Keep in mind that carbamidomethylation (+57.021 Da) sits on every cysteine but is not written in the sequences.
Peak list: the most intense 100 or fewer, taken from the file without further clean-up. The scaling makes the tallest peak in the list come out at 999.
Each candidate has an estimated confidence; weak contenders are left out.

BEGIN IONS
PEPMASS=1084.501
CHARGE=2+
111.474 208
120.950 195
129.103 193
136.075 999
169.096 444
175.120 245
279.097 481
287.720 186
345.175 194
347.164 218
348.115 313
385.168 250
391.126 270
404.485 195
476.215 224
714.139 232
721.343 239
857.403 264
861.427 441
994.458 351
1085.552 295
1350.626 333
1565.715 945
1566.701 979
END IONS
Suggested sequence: MGSDLVSQQDICIDSASSVR, fairly high, 90%
Mods: only the fixed ones; Chemical formula: C86H146N26O35S2; Bonds covered: 6 of 19; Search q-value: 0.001; From protein: Caspase activity and apoptosis inhibitor 1 (CAAP1, Q9H8G2); Position in protein: 215-234; Species: Homo sapiens; Neutral mass: 2166.987 Da; Residues the ladder does not order: M1-D4, L5-V6, S7-Q8, Q9-I11, C12-I13, D14-V19
Peak assignments: y1 = 175.120, y7 = 721.343, y9 = 994.458, y12 = 1350.626, y14 = 1565.715, b4 = 391.126, int ASSV = 345.175

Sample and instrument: Sample: Homo sapiens. Conditions of this sample: strain: peripheral blood mononuclear cells; material: whole cell lysate; extract: affinity pull-down on immobilised UNC0965 (biotinylated UNC0638). The peptides come from proteins digested with trypsin. The instrument in this experiment was Q Exactive. Fragment m/z values are singly charged equivalents where a charge could be assigned, and as recorded otherwise.